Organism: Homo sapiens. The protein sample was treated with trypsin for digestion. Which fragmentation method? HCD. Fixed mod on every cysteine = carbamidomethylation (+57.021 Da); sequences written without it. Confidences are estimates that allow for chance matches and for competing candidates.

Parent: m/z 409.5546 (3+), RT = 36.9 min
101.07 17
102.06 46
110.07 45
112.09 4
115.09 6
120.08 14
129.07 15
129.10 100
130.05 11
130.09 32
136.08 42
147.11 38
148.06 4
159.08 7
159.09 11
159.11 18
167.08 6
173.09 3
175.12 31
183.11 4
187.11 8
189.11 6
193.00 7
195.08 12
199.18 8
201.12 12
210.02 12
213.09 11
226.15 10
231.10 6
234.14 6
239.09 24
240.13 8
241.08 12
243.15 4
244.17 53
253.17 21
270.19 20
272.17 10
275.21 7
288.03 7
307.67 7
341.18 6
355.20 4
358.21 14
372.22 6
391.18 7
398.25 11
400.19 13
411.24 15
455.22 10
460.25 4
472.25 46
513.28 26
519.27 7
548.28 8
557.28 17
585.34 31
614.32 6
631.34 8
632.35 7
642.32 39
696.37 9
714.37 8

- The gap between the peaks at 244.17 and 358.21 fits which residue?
  A gap of 114.04 fits asparagine (N), residue mass 114.04.

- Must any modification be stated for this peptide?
  Modified: yes (deamidation on N4).

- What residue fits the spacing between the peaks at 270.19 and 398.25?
  That is a gap of 128.06, so it matches glutamine (Q) (residue mass 128.06).

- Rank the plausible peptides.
  #1 IRQN[Deamidated]EINNPK (0.90)
#2 IRQ[Deamidated]NEINNPK (0.05)
The peaks do not settle the modification site.

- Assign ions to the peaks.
  101.07 (immonium Q), 102.06 (immonium E), 112.09 (immonium R-NH3), 129.10 (y1-H2O), 130.09 (y1-NH3), 147.11 (y1), 226.15 (y2-H2O), 244.17 (y2), 253.17 (b2-NH3), 270.19 (b2), 341.18 (y3-NH3), 358.21 (y3), 398.25 (b3), 455.22 (y4-NH3), 472.25 (y4), 513.28 (b4), 548.28 (y9-H2O^2), 557.28 (y9^2), 585.34 (y5), 614.32 (a5), 642.32 (b5), 696.37 (y6-H2O), 714.37 (y6)